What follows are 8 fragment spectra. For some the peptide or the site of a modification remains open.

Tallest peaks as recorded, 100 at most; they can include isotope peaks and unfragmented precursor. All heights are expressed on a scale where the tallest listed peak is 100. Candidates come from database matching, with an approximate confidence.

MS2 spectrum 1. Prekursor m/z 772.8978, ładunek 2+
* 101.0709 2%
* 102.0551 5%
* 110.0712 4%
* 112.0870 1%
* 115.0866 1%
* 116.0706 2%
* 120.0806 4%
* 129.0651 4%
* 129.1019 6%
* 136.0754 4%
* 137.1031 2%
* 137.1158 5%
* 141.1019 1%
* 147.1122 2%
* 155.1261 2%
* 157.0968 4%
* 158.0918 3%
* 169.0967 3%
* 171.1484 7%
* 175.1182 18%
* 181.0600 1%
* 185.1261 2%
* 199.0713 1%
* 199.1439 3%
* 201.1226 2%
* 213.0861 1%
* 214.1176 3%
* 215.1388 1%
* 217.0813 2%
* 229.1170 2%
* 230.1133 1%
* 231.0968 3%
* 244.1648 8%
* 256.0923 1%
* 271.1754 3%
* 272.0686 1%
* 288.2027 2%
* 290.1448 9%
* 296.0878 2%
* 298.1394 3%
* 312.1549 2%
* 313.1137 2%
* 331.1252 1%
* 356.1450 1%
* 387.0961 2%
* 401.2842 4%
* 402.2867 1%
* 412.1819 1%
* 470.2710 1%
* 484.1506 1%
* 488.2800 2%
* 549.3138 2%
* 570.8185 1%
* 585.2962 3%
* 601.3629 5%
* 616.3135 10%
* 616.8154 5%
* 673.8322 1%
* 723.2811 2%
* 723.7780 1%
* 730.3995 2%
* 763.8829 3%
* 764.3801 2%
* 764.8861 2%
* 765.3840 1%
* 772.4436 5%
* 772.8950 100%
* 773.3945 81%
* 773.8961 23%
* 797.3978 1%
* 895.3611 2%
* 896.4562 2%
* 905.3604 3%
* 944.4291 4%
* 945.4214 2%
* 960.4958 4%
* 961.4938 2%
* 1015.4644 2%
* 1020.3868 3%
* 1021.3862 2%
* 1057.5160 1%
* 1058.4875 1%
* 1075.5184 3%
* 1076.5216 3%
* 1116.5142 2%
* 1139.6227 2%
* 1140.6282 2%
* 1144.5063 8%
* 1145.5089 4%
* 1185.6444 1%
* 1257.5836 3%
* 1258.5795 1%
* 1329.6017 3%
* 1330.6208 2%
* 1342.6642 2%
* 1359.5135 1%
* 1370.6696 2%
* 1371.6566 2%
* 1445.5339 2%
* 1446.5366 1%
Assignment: VVDRDSE(me)EAEIIR - 0.75; or VVDRDSEE(me)AEIIR - 0.15
Positional isomers that this scan does not fully resolve.
Source protein: Poly [ADP-ribose] polymerase 1 (PARP1, P09874) | Residues: 803-815 | Organism: Homo sapiens
Identified fragments under the best match:
mz,ion
175.1182,y1
288.2027,y2
401.2842,y3
601.3629,y5
730.3995,y6
960.4958,y8
1075.5184,y9
616.3135,y10^2+
673.8322,y11^2+
199.1439,b2
470.2710,b4
585.2962,b5
944.4291,b8
1015.4644,b9
1144.5063,b10
1257.5836,b11
1370.6696,b12
158.0918,y1-17
271.1754,y2-17
1057.5160,y9-18
1058.4875,y9-17
171.1484,a2
1116.5142,a10
763.8829,precursor-18^2+
772.8950,precursor^2+
213.0861,int. SE(me)-18
231.0968,int. SE(me)
102.0551,E immonium
112.0870,R-17 immonium
402.2867,y3 13C
616.8154,y10^2+ 13C
764.3801,precursor-18^2+ 13C
764.8861,precursor-18^2+ 13C2
765.3840,precursor-18^2+ 13C3
773.3945,precursor^2+ 13C
773.8961,precursor^2+ 13C2
961.4938,y8 13C
1076.5216,y9 13C
1145.5089,b10 13C
1258.5795,b11 13C

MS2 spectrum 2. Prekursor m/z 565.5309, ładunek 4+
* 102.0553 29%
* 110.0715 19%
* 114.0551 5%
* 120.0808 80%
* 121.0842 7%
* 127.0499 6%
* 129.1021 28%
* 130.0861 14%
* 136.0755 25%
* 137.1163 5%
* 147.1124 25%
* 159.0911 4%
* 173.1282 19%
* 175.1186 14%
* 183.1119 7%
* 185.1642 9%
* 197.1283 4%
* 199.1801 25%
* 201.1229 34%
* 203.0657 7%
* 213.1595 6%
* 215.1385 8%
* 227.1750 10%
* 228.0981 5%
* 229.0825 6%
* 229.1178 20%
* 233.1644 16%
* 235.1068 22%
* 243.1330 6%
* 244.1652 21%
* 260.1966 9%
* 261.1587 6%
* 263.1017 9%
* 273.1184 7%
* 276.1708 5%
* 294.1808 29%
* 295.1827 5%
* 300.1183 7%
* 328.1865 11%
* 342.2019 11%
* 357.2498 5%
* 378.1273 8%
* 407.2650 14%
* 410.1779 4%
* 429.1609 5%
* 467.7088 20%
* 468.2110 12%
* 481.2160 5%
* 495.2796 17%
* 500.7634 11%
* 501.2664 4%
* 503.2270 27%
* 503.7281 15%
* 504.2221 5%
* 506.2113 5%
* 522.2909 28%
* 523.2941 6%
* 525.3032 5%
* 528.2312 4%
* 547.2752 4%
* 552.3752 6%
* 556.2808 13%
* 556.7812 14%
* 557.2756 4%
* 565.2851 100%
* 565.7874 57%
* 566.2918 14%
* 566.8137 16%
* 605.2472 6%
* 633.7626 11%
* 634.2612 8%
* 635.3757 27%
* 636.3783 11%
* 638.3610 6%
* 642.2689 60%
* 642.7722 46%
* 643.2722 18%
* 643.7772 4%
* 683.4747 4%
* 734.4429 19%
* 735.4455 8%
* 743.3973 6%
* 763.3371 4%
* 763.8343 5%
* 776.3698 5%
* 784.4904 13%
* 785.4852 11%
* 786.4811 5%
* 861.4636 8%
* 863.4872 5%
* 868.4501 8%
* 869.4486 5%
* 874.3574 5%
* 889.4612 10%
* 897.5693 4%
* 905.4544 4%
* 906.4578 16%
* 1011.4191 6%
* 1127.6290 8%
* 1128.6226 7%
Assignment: (cam)-NTHATTHNAYDLEVIDIFK - 0.65; or NTH(cam)ATTHNAYDLEVIDIFK - 0.10; or anything else - 0.25
Positional isomers that this scan does not fully resolve.
Identified fragments under the best match:
mz,ion
147.1124,y1
294.1808,y2
407.2650,y3
522.2909,y4
635.3757,y5
734.4429,y6
863.4872,y7
273.1184,b2
410.1779,b3
481.2160,b4
467.7088,b8^2+
503.2270,b9^2+
642.2689,b11^2+
763.3371,b13^2+
129.1021,y1-18
130.0861,y1-17
276.1708,y2-18
633.7626,b11-17^2+
185.1642,int. VI-28
201.1229,int. DL-28
213.1595,int. VI
215.1385,int. LE-28
229.1178,int. DL
233.1644,int. IF-28
235.1068,int. AY
243.1330,int. LE
261.1587,int. IF
328.1865,int. VID
342.2019,int. LEV
102.0553,E immonium
110.0715,H immonium
120.0808,F immonium
136.0755,Y immonium
121.0842,F immonium 13C
295.1827,y2 13C
468.2110,b8^2+ 13C
503.7281,b9^2+ 13C
523.2941,y4 13C
634.2612,b11-17^2+ 13C
636.3783,y5 13C
642.7722,b11^2+ 13C
643.2722,b11^2+ 13C2
643.7772,b11^2+ 13C3
735.4455,y6 13C
763.8343,b13^2+ 13C

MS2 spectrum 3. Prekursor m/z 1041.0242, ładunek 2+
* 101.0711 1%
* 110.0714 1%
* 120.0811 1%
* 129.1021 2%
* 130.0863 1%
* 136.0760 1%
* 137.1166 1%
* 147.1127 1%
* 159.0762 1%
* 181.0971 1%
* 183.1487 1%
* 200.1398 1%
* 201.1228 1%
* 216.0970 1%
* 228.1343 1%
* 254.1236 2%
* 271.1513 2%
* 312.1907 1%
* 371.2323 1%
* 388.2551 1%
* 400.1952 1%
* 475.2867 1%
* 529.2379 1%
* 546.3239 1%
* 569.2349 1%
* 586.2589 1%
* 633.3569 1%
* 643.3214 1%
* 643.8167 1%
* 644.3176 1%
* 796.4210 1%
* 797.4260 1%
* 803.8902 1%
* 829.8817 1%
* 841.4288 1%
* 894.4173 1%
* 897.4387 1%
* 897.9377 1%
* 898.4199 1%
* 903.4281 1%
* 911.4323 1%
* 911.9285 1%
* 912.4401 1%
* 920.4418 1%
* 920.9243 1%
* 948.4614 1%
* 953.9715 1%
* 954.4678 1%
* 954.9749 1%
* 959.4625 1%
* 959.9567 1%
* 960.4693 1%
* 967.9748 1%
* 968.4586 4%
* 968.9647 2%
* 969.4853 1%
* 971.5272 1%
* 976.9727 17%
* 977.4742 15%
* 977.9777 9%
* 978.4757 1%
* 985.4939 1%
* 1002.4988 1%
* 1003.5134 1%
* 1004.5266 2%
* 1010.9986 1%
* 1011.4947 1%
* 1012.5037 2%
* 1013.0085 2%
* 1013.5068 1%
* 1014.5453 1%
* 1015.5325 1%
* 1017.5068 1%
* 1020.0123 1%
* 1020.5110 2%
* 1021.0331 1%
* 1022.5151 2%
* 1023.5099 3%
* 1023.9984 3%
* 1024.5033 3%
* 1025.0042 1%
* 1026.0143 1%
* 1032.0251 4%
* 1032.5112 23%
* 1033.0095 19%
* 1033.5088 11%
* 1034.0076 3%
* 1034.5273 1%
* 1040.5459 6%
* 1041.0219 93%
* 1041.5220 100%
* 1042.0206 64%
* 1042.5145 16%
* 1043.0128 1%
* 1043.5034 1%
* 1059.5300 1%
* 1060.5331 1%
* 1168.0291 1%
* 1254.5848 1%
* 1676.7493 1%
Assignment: NREE(cam)LGFRPEYSASQLK - 0.70; or anything else - 0.30
Identified fragments:
mz,ion
147.1127,y1
388.2551,y3
475.2867,y4
546.3239,y5
633.3569,y6
796.4210,y7
1022.5151,y9
841.4288,y14^2+
271.1513,b2
400.1952,b3
586.2589,b4
903.4281,b7
1059.5300,b8
643.3214,b10^2+
803.8902,b13^2+
911.4323,b15^2+
967.9748,b16^2+
129.1021,y1-18
130.0863,y1-17
371.2323,y3-17
897.4387,y15-17^2+
254.1236,b2-17
569.2349,b4-17
1676.7493,b14-17
959.4625,b16-17^2+
1032.0251,precursor-18^2+
1032.5112,precursor-17^2+
1041.0219,precursor^2+
159.0762,int. SA
216.0970,int. SQ
101.0711,Q immonium
120.0811,F immonium
136.0760,Y immonium
797.4260,y7 13C
911.9285,b15^2+ 13C
959.9567,b16-17^2+ 13C
1023.5099,y9 13C
1033.0095,precursor-17^2+ 13C
1033.5088,precursor-17^2+ 13C2
1034.0076,precursor-17^2+ 13C3
1041.5220,precursor^2+ 13C
1042.0206,precursor^2+ 13C2
1042.5145,precursor^2+ 13C3
1060.5331,b8 13C

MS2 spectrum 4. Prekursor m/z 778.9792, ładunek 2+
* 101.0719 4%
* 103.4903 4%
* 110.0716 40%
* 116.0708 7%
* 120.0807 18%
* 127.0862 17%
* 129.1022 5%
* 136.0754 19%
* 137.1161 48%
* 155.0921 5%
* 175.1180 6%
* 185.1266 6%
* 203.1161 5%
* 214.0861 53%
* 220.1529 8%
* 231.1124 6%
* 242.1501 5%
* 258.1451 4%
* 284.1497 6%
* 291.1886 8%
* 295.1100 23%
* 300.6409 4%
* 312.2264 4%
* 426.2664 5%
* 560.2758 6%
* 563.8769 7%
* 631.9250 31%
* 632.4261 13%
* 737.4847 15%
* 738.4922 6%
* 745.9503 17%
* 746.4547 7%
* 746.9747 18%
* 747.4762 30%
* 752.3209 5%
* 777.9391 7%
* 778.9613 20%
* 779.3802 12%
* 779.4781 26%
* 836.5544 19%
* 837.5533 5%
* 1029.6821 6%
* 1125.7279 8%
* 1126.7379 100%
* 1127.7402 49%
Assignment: FM(ox)K(+8)PGK(+8)VVLVLAGR(+10) - 0.99
Calculated mass: 1555.9483 Da | Source protein: Large ribosomal subunit protein eL27 (RPL27, P61353) | Residues: 4-17 | Organism: Homo sapiens
Identified fragments:
mz,ion
185.1266,y1
242.1501,y2
426.2664,y4
737.4847,y7
836.5544,y8
1029.6821,y10
1126.7379,y11
563.8769,y11^2+
631.9250,y12^2+
295.1100,b2
231.1124,b2-64
746.9747,precursor-64^2+
284.1497,int. M(ox)K(+8)
291.1886,int. K(+8)PG
312.2264,int. VVL
120.0807,F immonium
632.4261,y12^2+ 13C
738.4922,y7 13C
747.4762,precursor-64^2+ 13C
837.5533,y8 13C
1127.7402,y11 13C

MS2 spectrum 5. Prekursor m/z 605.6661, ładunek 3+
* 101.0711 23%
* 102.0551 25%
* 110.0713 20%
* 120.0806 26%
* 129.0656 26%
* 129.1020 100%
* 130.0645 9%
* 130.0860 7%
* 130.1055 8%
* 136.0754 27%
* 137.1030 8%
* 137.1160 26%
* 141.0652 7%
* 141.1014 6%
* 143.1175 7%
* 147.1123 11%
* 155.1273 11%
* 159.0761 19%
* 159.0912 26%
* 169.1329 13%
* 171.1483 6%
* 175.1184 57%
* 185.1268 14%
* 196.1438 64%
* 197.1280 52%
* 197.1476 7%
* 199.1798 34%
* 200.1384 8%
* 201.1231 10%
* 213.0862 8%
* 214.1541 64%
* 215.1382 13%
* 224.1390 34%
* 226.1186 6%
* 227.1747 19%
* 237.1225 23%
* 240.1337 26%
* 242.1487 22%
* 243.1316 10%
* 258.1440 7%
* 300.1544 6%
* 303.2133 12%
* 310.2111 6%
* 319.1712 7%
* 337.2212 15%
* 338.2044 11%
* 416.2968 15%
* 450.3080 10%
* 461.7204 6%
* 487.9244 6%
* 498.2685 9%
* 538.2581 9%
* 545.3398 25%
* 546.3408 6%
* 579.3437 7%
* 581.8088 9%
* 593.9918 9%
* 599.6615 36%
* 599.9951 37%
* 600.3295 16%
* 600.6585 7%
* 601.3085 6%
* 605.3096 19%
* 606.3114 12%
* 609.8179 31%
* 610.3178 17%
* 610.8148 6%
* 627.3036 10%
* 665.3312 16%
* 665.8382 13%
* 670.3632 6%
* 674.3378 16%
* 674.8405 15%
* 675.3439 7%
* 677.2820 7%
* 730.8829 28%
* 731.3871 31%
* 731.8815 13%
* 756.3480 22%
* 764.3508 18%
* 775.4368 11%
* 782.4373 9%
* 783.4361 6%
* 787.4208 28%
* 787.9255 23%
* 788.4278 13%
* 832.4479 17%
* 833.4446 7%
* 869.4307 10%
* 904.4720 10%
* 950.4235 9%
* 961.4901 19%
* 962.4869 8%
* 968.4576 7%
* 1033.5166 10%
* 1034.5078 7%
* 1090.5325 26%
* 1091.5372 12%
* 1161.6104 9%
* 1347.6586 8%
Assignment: QIILEKEETE(cam)ELKR - 0.65; or QIILEKEE(cam)TEELKR - 0.05; or anything else - 0.30
Positional isomers that this scan does not fully resolve.
Identified fragments under the best match:
mz,ion
175.1184,y1
303.2133,y2
416.2968,y3
545.3398,y4
832.4479,y6
961.4901,y7
1090.5325,y8
609.8179,y9^2+
1347.6586,y10
674.3378,y10^2+
730.8829,y11^2+
787.4208,y12^2+
242.1487,b2
200.1384,y3-17^2+
601.3085,y9-17^2+
665.3312,y10-18^2+
224.1390,b2-18
337.2212,b3-18
338.2044,b3-17
450.3080,b4-18
579.3437,b5-18
101.0711,a1
214.1541,a2
599.6615,precursor-18^3+
102.0551,E immonium
546.3408,y4 13C
599.9951,precursor-18^3+ 13C
600.3295,precursor-18^3+ 13C2
600.6585,precursor-18^3+ 13C3
610.3178,y9^2+ 13C
610.8148,y9^2+ 13C2
665.8382,y10-18^2+ 13C
674.8405,y10^2+ 13C
675.3439,y10^2+ 13C2
731.3871,y11^2+ 13C
787.9255,y12^2+ 13C
788.4278,y12^2+ 13C2
833.4446,y6 13C
962.4869,y7 13C
1091.5372,y8 13C

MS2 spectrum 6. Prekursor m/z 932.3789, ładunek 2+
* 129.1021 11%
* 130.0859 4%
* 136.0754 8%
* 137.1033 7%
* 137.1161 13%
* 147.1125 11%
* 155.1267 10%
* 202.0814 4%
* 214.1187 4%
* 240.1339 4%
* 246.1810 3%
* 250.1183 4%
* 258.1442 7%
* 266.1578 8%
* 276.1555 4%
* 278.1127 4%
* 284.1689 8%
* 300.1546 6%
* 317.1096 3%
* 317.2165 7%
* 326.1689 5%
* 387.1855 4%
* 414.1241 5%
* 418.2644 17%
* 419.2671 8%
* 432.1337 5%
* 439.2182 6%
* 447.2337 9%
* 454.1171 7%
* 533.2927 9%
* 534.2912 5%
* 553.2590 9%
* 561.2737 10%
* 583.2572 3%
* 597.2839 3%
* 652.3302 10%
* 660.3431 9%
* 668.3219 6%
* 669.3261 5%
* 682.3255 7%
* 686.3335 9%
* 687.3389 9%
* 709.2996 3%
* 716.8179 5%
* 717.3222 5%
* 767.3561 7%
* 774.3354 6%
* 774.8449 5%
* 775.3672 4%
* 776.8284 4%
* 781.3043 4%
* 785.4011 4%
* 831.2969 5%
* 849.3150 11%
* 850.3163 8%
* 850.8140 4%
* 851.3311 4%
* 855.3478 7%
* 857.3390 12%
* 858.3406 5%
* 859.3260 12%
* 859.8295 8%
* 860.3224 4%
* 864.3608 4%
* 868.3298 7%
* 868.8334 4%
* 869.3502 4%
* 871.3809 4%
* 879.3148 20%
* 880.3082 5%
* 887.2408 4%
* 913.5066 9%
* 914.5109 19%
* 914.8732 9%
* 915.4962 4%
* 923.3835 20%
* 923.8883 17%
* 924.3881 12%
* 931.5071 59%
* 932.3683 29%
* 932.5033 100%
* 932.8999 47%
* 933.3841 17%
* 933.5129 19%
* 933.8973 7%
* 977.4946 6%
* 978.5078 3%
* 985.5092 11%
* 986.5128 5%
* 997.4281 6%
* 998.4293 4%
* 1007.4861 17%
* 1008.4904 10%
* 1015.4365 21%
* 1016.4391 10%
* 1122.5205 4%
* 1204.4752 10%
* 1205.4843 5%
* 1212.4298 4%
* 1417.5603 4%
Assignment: GGSDDSSKDPIDVNYEK with a calcium ion in place of two protons (+37.947 Da); the site is not settled - 0.90
Source protein: Poly [ADP-ribose] polymerase 1 (PARP1, P09874) | Residues: 780-796 | Organism: Homo sapiens
Identified fragments:
mz,ion
147.1125,y1
276.1555,y2
439.2182,y3
553.2590,y4
652.3302,y5
1015.4365,y8
716.8179,y12^2+
774.3354,y13^2+
202.0814,b3
317.1096,b4
432.1337,b5
849.3150,b9
1212.4298,b12
859.3260,b16^2+
129.1021,y1-18
130.0859,y1-17
258.1442,y2-18
997.4281,y8-18
414.1241,b5-18
831.2969,b9-18
923.3835,precursor-18^2+
326.1689,int. DPI
136.0754,Y immonium
717.3222,y12^2+ 13C
850.3163,b9 13C
859.8295,b16^2+ 13C
923.8883,precursor-18^2+ 13C
924.3881,precursor-18^2+ 13C2
998.4293,y8-18 13C
1016.4391,y8 13C

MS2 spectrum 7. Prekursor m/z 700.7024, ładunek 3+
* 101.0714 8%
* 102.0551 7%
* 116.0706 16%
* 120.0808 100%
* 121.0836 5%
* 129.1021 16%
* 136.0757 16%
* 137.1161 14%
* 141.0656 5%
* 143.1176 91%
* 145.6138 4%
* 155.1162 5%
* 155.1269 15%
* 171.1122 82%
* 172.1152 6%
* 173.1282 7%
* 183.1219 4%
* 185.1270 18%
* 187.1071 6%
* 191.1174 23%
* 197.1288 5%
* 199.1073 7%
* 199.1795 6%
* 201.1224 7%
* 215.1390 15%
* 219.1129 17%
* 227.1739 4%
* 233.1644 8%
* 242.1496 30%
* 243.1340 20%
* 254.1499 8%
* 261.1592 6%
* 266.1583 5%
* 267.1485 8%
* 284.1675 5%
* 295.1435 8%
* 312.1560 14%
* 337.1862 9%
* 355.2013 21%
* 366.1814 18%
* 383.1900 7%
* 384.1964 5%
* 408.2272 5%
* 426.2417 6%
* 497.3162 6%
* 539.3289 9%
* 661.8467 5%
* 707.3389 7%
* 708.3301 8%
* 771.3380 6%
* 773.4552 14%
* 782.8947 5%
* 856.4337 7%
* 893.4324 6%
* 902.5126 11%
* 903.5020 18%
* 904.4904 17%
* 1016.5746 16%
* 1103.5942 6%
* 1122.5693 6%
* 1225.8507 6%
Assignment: AVAFFLESIAM(ox)HDIIAAEK(+8) - 0.99
Calculated mass: 2099.0853 Da | Source protein: DNA-dependent protein kinase catalytic subunit (PRKDC, P78527) | Residues: 1293-1311 | Organism: Homo sapiens
Identified fragments:
mz,ion
155.1269,y1
284.1675,y2
355.2013,y3
426.2417,y4
539.3289,y5
904.4904,y8
1122.5693,y10
661.8467,y12^2+
782.8947,y14^2+
856.4337,y15^2+
171.1122,b2
242.1496,b3
137.1161,y1-18
266.1583,y2-18
408.2272,y4-18
261.1592,y5-18^2+
143.1176,a2
173.1282,int. SI-28
185.1270,int. IA
191.1174,int. AF-28
199.1795,int. II-28
201.1224,int. SI
215.1390,int. LE-28
219.1129,int. AF
227.1739,int. II
243.1340,int. LE
267.1485,int. FF-28
295.1435,int. FF
366.1814,int. AFF
102.0551,E immonium
120.0808,F immonium
121.0836,F immonium 13C
172.1152,b2 13C

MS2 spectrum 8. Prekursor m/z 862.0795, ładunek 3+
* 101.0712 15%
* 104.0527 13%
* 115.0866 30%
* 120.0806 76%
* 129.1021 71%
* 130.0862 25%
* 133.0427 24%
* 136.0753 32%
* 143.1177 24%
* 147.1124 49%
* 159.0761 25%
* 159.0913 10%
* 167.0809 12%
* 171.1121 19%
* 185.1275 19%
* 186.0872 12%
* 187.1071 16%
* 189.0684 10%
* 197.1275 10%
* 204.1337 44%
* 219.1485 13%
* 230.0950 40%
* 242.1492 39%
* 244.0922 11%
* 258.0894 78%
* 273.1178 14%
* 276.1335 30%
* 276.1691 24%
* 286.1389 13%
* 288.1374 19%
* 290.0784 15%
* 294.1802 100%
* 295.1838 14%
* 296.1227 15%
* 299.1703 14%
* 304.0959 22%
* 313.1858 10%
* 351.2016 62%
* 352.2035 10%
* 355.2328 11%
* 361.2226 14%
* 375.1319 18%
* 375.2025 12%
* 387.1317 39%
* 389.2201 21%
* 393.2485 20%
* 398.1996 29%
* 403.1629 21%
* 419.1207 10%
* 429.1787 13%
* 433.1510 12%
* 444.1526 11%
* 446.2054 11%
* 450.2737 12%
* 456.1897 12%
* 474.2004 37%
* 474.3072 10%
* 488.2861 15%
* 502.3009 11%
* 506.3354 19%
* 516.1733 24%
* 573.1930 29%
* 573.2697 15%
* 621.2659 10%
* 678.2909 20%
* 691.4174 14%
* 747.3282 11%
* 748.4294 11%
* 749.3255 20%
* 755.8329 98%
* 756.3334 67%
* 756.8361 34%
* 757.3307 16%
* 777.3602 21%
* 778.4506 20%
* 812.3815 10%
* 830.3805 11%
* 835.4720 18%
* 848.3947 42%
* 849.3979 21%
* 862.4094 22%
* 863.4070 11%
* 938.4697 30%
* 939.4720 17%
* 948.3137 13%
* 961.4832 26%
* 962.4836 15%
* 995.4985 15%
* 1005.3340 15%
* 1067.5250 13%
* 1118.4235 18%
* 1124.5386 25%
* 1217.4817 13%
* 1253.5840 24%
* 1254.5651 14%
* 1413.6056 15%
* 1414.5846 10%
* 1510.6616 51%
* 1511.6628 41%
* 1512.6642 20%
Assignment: VADGMVFGALLPC(cam)EE(cam)C(cam)SGQLVFK - 0.45; or VADGMVFGALLPC(cam)E(cam)EC(cam)SGQLVFK - 0.15; or anything else - 0.40
Positional isomers that this scan does not fully resolve.
Identified fragments under the best match:
mz,ion
147.1124,y1
294.1802,y2
393.2485,y3
197.1275,y3^2+
506.3354,y4
691.4174,y6
778.4506,y7
938.4697,y8
1124.5386,y9
1253.5840,y10
1413.6056,y11
1510.6616,y12
755.8329,y12^2+
812.3815,y13^2+
171.1121,b2
286.1389,b3
474.2004,b5
573.2697,b6
777.3602,b8
848.3947,b9
961.4832,b10
129.1021,y1-18
130.0862,y1-17
276.1691,y2-18
747.3282,y12-17^2+
456.1897,b5-18
830.3805,b9-18
143.1177,a2
446.2054,a5
242.1492,int. GAL
244.0922,int. ADG
273.1178,int. SGQ
276.1335,int. FGA
288.1374,int. GMV
299.1703,int. GQL
304.0959,int. DGM
355.2328,int. GALL
375.1319,int. ADGM
375.2025,int. VFGA
387.1317,int. PC(cam)E
389.2201,int. FGAL
403.1629,int. DGMV
433.1510,int. C(cam)SGQ
488.2861,int. QLVF
573.1930,int. PC(cam)EE(cam)
101.0712,Q immonium
104.0527,M immonium
120.0806,F immonium
133.0427,C(cam) immonium
295.1838,y2 13C
756.3334,y12^2+ 13C
756.8361,y12^2+ 13C2
849.3979,b9 13C
939.4720,y8 13C
962.4836,b10 13C
1511.6628,y12 13C
1512.6642,y12 13C2

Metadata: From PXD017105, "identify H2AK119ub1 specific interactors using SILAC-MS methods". The sample was sourced from Homo sapiens. Recorded for this sample: strain: HEK293T; material: nuclear extract pull-down; extract: mononucleosome pull-down, in-gel digest; bait: H2AK119ub1 mononucleosome and unmodified H2A mononucleosome mixed. enzyme=trypsin. MS/MS on Q Exactive, fragmentation by HCD.